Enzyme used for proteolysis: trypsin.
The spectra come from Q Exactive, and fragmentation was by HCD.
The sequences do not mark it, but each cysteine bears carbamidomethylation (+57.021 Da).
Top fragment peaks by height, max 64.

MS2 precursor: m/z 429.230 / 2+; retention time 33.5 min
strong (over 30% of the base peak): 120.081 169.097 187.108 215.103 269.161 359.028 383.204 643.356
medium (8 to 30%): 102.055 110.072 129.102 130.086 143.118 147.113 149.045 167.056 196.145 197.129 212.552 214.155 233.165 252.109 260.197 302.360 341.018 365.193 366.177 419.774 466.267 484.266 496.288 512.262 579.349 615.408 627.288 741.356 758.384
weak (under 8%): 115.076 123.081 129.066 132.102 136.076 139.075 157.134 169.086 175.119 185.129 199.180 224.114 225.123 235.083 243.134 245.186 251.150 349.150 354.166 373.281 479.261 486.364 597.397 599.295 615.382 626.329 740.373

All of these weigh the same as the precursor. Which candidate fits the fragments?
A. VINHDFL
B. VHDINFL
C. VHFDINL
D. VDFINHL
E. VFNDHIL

D. Ion types: b and y; matched: 2 for A, 2 for B, 2 for C, 7 for D and 3 for E.

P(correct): 99%
Assignments: 132.102 [y(1) +L] | 269.161 [y(2) +H] | 383.204 [y(3) +N] | 496.288 [y(4) +I] | 643.356 [y(5) +F] | 758.384 [y(6) +D] | 215.103 [b(2) +VD] | 251.150 [y(2)-H2O] | 365.193 [y(3)-H2O] | 366.177 [y(3)-NH3] | 479.261 [y(4)-NH3] | 626.329 [y(5)-NH3] | 740.373 [y(6)-H2O] | 741.356 [y(6)-NH3] | 187.108 [a(2)] | 512.262 [int. FINH] | 110.072 [imm(H)] | 120.081 [imm(F)]